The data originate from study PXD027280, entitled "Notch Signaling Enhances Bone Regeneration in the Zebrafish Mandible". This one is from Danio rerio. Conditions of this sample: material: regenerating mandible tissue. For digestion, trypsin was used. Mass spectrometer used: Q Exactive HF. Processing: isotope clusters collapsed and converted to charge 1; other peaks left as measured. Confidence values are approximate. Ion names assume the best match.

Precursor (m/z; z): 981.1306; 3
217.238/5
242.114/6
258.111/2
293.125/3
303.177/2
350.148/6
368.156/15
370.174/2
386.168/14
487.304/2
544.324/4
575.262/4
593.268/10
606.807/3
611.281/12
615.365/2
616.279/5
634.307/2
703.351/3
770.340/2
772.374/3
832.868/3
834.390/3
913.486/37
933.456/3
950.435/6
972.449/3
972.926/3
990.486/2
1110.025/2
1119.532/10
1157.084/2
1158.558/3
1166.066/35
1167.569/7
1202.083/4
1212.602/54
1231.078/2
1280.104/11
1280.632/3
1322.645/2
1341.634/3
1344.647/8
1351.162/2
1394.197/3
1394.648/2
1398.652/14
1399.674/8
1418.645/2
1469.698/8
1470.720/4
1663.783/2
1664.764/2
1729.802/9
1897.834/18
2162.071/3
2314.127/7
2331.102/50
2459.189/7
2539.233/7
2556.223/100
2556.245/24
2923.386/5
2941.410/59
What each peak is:
303.177,y3 +GAR
487.304,y5 +AI
544.324,y6 +G
615.365,y7 +A
913.486,y10 +P(ox)GQ
1212.602,y13 +P(ox)GE
606.807,y13(2+)
1341.634,y14 +E
1398.652,y15 +G
1469.698,y16 +A
1663.783,y18 +GH
2331.102,y25
1166.066,y25(2+)
2459.189,y27 +GA
2556.223,y28 +P
242.114,b3 +GPS
386.168,b5 +GS
611.281,b8 +PGA
772.374,b18(2+)
1729.802,b20 +GE
950.435,b22(2+) +P(ox)G
2314.127,y25-NH3
2539.233,y28-NH3
368.156,b5-H2O
593.268,b8-H2O
834.390,b11-H2O
258.111,internal AGE
370.174,internal P(ox)GAQ
Proposed sequence: GPSGSPGAP(ox)GAQGLQGHAGEP(ox)GEP(ox)GQAGAIGAR, 0.35 or another sequence or form, 0.65
Neutral mass: 2940.370 Da